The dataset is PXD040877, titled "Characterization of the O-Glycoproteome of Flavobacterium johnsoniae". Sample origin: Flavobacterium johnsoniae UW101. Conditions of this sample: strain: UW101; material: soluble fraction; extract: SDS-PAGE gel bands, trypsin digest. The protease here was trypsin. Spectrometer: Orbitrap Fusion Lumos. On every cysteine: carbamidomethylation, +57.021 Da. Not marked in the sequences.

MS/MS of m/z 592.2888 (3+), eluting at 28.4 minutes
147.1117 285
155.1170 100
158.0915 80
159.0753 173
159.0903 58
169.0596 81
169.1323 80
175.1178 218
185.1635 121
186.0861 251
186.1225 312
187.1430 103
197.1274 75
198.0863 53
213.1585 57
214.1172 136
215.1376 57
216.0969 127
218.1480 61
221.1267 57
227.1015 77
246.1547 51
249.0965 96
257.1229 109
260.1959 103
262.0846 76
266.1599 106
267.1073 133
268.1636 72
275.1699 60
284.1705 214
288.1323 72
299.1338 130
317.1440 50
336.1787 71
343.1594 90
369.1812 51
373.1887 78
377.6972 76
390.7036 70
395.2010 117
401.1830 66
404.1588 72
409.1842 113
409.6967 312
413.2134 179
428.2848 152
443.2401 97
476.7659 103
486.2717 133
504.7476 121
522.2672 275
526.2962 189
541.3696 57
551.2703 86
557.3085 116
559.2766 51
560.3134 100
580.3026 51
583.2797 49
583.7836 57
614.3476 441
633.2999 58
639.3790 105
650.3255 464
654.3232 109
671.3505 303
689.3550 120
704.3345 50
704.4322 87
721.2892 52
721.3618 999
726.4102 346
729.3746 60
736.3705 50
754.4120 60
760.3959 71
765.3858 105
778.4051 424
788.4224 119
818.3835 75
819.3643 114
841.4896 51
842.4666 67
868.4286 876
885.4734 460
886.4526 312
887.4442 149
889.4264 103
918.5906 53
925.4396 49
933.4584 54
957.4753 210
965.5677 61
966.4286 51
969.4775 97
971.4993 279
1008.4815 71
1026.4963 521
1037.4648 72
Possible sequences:
1. [+42.0106]-KAMLANM[+15.9949]ACSLIEHK (0.80)
2. other (0.20)
Neutral mass: 1773.845 Da
Fragment assignments: 147.1117: y(1) | 266.1599: y(2)-H2O | 284.1705: y(2) | 336.1787: b(6)++ | 373.1887: b(3) | 395.2010: y(3)-H2O | 401.1830: b(7)-NH3++ | 404.1588: ANM[+15.9949]A internal | 409.6967: b(7)++ | 413.2134: y(3) | 486.2717: b(4) | 526.2962: y(4) | 557.3085: b(5) | 639.3790: y(5) | 654.3232: b(6)-NH3 | 671.3505: b(6) | 726.4102: y(6) | 818.3835: b(7) | 868.4286: y(7)-H2O | 889.4264: b(8) | 957.4753: y(8)